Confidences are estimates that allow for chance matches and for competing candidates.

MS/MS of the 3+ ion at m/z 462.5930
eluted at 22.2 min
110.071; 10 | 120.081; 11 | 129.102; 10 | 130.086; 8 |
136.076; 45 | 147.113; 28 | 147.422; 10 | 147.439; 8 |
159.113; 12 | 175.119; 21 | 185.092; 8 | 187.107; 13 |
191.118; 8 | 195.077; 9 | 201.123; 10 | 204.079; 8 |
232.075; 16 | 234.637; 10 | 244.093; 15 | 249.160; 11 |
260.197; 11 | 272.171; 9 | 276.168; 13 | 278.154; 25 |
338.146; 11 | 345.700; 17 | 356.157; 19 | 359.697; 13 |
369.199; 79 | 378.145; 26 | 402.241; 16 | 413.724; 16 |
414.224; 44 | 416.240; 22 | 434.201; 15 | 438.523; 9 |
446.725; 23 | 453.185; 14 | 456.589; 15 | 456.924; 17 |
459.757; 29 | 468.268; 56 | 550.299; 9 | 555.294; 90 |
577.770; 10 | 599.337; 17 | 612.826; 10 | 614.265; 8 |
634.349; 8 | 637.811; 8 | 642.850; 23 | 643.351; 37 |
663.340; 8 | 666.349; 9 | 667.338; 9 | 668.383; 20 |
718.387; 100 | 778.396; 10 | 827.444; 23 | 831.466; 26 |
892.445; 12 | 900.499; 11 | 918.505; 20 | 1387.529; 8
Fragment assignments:
175.119: y1 +R
369.199: y3 +GH
468.268: y4 +V
234.637: y4++
555.294: y5 +S
278.154: y5++
668.383: y6 +I
718.387: b6
359.697: b6++
831.466: b7 +I
416.240: b7++
918.505: b8 +S
459.757: b8++
900.499: b8-H2O
456.589: parent-H2O+++
159.113: SV-CO internal
187.107: SV internal
201.123: IS internal
110.071: imm. H
136.076: imm. Y
456.924: parent-H2O+++ M+1
Suggested sequence: STRPLYISVGHR
Probability correct: 99%
Mods: none
Calculated mass: 1384.7575 Da

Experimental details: Conditions of this sample: run type: standard. MS/MS fragmentation: HCD. These are synthetic peptides, not a digest.